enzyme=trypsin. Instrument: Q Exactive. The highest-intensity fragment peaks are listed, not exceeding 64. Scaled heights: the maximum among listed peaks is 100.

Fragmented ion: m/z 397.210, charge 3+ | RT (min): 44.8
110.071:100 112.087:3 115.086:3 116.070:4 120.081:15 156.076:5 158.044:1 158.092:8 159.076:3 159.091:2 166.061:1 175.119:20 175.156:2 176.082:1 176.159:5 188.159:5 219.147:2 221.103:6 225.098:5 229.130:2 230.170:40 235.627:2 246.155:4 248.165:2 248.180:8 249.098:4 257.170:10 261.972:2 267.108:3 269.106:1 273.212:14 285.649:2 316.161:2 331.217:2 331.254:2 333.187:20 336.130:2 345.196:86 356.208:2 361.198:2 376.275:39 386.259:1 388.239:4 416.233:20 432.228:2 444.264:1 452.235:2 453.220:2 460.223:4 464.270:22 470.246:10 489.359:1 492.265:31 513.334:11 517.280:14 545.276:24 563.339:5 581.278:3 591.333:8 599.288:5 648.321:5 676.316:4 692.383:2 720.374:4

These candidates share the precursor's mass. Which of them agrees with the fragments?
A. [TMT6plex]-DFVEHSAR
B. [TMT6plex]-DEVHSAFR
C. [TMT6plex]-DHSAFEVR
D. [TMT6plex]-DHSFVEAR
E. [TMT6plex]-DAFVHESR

A fits best. Matched b and y ions per candidate: 10 for A, 2 for B, 2 for C, 3 for D and 3 for E.

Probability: 99%
Peaks accounted for:
  110.07 imm H
  112.09 imm R-NH3
  120.08 imm F
  158.09 y1-NH3
  159.08 internal-SA
  175.12 y1
  225.10 internal-HS
  229.13 y2-NH3
  230.17 cleaved tag
  235.63 y4^2
  246.16 y2
  249.10 internal-EH-H2O
  267.11 internal-EH
  316.16 y3-NH3
  333.19 y3
  345.20 b1
  452.24 y4-H2O
  453.22 y4-NH3
  464.27 a2
  470.25 y4
  492.27 b2
  563.34 a3
  581.28 y5-H2O
  591.33 b3
  599.29 y5
  692.38 a4
  720.37 b4